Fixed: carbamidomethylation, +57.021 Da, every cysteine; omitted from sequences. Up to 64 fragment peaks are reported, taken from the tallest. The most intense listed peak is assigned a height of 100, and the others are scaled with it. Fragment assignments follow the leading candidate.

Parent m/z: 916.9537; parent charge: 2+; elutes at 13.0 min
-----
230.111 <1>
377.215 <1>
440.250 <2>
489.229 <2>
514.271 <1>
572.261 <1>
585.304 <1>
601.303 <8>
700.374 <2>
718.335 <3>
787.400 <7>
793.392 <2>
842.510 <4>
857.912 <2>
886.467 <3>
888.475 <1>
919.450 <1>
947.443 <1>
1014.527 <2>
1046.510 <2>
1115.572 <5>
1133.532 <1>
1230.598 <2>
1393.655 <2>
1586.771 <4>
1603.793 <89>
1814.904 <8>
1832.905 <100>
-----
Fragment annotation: y(3)+ +TTR 377.215 | y(4)+ +H 514.271 | y(5)+ +S 601.303 | y(6)+ +V 700.374 | y(7)+ +S 787.400 | y(8)+ +V 886.467 | y(9)+ +Q 1014.527 | y(10)+ +T 1115.572 | y(11)+ +D 1230.598 | y(12)+ +Y 1393.655 | y(14)+ +PL 1603.793 | b(2)+ +TQ 230.111 | b(4)+ +PL 440.250 | b(6)+ +YD 718.335 | b(8)+ +TQ 947.443 | b(9)+ +V 1046.510 | b(10)+ +S 1133.532 | y(14)-NH3+ 1586.771 | y(14)-H2O++ 793.392 | y(15)-NH3++ 857.912 | b(5)-H2O+ 585.304 | a(8)+ 919.450 | prec+ 1832.905 | int(PLYD) 489.229
Plausible peptides:
  TQPLYDTQVSVSHTTR	0.99
Mods: none
Chemical formula: C78H125N23O28
Mass error: -7.4 ppm
Intensity explained: 95%
Backbone bonds with an ion: 11 of 15
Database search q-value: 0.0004
Precursor neutral mass: 1831.893 Da

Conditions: Proteins were subjected to digestion with trypsin. Measured on timsTOF Pro.